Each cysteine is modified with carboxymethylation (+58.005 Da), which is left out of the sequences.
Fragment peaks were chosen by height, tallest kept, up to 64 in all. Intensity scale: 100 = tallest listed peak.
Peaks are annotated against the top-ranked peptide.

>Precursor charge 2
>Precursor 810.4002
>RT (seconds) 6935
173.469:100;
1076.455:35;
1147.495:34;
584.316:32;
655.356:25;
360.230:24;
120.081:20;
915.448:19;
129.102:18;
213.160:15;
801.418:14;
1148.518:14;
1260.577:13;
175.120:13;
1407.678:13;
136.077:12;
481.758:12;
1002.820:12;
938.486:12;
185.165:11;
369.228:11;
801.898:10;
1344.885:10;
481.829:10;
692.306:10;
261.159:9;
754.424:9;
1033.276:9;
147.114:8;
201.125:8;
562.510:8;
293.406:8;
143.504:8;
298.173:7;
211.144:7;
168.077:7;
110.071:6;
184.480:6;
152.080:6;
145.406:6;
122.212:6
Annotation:
- imm(F), 120.081
- y1, 175.120
- a2, 185.165
- b2, 213.160
- internal FL, 261.159
- b3, 360.230
- y5, 584.316
- y6, 655.356
- y7, 754.424
- precursor-NH3 2+, 801.898
- y8, 915.448
- y9, 1076.455
- y10, 1147.495
- y11, 1260.577
Match: LVFLACCVAPTNPR
Estimated confidence: secure, 99%
Bond coverage: 9 of 13
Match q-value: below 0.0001
Protein: DNA replication licensing factor MCM6 (MCM6, Q14566)
Residues: 296-309
Species: Homo sapiens
Observed mass: 1618.786 Da
Stretches of unproven order: L1-V2, P10-P13

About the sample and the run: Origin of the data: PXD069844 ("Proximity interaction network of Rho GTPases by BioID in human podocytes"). Sample origin: Homo sapiens. Digestion of the proteins employed trypsin. Data acquired on Orbitrap Fusion.